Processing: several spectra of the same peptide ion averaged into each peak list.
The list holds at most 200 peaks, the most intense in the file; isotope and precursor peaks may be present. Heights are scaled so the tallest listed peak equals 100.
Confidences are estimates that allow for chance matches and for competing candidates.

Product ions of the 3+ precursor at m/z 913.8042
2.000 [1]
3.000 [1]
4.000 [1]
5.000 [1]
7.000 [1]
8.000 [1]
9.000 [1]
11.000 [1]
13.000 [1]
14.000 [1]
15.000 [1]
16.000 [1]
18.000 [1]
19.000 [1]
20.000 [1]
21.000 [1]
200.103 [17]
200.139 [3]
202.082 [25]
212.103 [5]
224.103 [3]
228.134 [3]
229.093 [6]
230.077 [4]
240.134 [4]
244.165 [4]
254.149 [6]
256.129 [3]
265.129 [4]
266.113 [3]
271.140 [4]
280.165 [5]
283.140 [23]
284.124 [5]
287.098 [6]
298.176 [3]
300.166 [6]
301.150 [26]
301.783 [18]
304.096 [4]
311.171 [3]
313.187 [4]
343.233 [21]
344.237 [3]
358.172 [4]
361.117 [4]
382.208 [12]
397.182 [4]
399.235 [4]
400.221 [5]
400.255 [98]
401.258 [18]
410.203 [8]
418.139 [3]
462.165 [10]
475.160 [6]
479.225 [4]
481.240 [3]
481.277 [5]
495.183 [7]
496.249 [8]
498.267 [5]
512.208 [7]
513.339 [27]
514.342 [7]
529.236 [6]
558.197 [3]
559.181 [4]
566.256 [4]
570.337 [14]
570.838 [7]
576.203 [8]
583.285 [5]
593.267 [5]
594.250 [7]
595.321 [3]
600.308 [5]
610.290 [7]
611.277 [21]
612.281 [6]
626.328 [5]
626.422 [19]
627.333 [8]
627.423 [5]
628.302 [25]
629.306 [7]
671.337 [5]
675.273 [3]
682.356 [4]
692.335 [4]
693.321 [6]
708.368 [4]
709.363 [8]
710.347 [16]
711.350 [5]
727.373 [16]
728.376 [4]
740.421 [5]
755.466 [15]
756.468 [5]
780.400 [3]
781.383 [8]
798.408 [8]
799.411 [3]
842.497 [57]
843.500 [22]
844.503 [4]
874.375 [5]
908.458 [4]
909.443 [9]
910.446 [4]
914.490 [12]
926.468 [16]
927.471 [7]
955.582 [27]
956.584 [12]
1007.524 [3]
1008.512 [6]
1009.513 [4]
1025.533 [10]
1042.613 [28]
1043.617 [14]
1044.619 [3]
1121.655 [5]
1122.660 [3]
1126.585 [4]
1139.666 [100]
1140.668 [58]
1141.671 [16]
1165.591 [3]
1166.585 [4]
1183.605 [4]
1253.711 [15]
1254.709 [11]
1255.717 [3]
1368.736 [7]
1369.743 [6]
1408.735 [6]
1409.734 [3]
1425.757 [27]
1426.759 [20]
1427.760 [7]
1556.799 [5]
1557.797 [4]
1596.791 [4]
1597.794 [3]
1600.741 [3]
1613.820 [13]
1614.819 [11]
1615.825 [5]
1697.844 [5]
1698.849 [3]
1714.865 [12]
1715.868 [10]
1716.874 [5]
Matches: {"NSVGGNVVAQVTGMGDNPSLSELIGPVK": "99%"}
Modifications: none | Share of listed intensity explained: 84% | Protein's organism: Escherichia coli | Order not fixed by the main ion series: N1-S2, G5-N6, P26-K28
Ions assigned: 200.103 -> internal-AQ, 200.139 -> internal-QV-CO, 202.082 -> b2, 212.103 -> internal-NP, 228.134 -> internal-QV, 229.093 -> internal-GGN, 230.077 -> internal-DN, 254.149 -> internal-GPV, 271.140 -> internal-GNV, 280.165 -> internal-PSL-H2O, 283.140 -> b3-H2O, 284.124 -> b3-NH3, 287.098 -> internal-GDN, 298.176 -> internal-PSL, 301.150 -> b3, 304.096 -> internal-MGD, 313.187 -> internal-NVV, 343.233 -> y3, 344.237 -> y3 iso1, 358.172 -> b4, 361.117 -> internal-GMGD, 397.182 -> b5-H2O, 400.221 -> internal-AQVT, 400.255 -> y4, 401.258 -> y4 iso1, 418.139 -> internal-MGDN, 512.208 -> b6-NH3, 513.339 -> y5, 514.342 -> y5 iso1, 529.236 -> b6, 570.337 -> y11^2, 570.838 -> y11^2 iso1, 600.308 -> a7, 610.290 -> b7-H2O, 611.277 -> b7-NH3, 612.281 -> b7-NH3 iso1, 626.422 -> y6, 627.333 -> internal-PSLSEL, 627.423 -> y6 iso1, 628.302 -> b7, 629.306 -> b7 iso1, 709.363 -> b8-H2O, 710.347 -> b8-NH3, 711.350 -> b8-NH3 iso1, 727.373 -> b8, 728.376 -> b8 iso1, 755.466 -> y7, 756.468 -> y7 iso1, 780.400 -> b9-H2O, 781.383 -> b9-NH3, 798.408 -> b9, 799.411 -> b9 iso1, 842.497 -> y8, 843.500 -> y8 iso1, 844.503 -> y8 iso2, 908.458 -> b10-H2O, 909.443 -> b10-NH3, 910.446 -> b10-NH3 iso1, 926.468 -> b10, 927.471 -> b10 iso1, 955.582 -> y9, 956.584 -> y9 iso1, 1007.524 -> b11-H2O, 1008.512 -> b11-NH3, 1009.513 -> b11-NH3 iso1, 1025.533 -> b11, 1042.613 -> y10, 1043.617 -> y10 iso1, 1044.619 -> y10 iso2, 1121.655 -> y11-H2O, 1122.660 -> y11-H2O iso1, 1126.585 -> b12, 1139.666 -> y11, 1140.668 -> y11 iso1, 1141.671 -> y11 iso2, 1165.591 -> b13-H2O, 1166.585 -> b13-NH3, 1183.605 -> b13, 1253.711 -> y12, 1254.709 -> y12 iso1, 1255.717 -> y12 iso2, 1368.736 -> y13, 1369.743 -> y13 iso1, 1408.735 -> y14-NH3, 1409.734 -> y14-NH3 iso1, 1425.757 -> y14, 1426.759 -> y14 iso1, 1427.760 -> y14 iso2, 1556.799 -> y15, 1557.797 -> y15 iso1, 1596.791 -> y16-NH3, 1597.794 -> y16-NH3 iso1, 1600.741 -> b17, 1613.820 -> y16, 1614.819 -> y16 iso1, 1615.825 -> y16 iso2, 1714.865 -> y17, 1715.868 -> y17 iso1, 1716.874 -> y17 iso2

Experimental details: The sample material stems from Escherichia coli. Peptides were fragmented with HCD.